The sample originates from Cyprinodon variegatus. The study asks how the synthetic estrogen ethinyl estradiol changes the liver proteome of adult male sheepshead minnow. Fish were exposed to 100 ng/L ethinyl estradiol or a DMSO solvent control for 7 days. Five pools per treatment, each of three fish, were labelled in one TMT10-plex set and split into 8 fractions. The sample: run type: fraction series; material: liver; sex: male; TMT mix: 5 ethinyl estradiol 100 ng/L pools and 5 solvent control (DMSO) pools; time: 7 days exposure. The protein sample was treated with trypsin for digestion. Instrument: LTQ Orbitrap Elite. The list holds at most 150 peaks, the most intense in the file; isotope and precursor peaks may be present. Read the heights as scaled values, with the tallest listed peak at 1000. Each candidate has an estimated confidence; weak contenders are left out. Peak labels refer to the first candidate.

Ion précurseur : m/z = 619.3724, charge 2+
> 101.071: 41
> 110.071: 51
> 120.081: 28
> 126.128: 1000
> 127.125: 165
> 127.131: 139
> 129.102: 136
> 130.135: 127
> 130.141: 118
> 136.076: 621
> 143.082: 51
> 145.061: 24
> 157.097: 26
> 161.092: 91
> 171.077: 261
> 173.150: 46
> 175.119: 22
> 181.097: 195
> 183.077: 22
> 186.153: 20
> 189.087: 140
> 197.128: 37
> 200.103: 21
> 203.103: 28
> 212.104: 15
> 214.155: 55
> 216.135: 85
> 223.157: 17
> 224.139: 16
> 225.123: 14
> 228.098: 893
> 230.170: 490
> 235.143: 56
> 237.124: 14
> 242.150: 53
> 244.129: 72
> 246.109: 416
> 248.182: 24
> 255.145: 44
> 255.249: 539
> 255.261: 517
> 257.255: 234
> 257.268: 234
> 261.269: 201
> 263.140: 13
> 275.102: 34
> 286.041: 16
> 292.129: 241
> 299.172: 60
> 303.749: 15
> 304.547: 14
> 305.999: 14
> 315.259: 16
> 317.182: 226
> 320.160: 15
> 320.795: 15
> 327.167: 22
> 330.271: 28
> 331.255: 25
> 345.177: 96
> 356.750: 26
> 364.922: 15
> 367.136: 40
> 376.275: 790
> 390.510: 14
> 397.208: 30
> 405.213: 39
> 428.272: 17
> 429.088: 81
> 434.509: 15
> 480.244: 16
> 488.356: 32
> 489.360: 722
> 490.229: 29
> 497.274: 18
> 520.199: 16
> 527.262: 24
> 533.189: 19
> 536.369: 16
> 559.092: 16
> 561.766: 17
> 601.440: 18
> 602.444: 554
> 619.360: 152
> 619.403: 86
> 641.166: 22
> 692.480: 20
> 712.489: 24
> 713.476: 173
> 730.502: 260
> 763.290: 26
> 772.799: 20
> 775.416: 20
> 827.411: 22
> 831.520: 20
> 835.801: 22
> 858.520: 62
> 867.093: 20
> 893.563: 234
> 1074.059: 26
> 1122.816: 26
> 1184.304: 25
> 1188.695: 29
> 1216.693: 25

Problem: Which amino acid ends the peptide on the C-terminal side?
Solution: Lysine [K].

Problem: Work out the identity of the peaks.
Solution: 376.275 y1, 489.360 y2, 602.444 y3, 730.502 y4, 893.563 y5, 189.087 b2, 246.109 b3, 345.177 b4, 712.489 y4-H2O, 713.476 y4-NH3, 171.077 b2-H2O, 228.098 b3-H2O, 327.167 b4-H2O, 490.229 b5-H2O, 161.092 a2, 317.182 a4, 129.102 GV-CO internal, 145.061 SG internal, 157.097 GV internal, 214.155 QL-CO internal, 235.143 VY-CO internal, 242.150 QL internal, 244.129 SGV internal, 263.140 VY internal, 292.129 YQ internal, 320.160 GVY internal, 405.213 YQL internal, 101.071 imm(Q), 136.076 imm(Y), 230.170 tag ion, 126.128 tag reporter, 127.125 tag reporter, 127.131 tag reporter, 130.135 tag reporter, 130.141 tag reporter

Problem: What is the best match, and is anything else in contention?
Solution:
1. TSGVYQLLK[+229.1629] (99%)

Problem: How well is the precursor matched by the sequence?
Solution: The computed m/z is 619.3713; the error is therefore +1.8 ppm.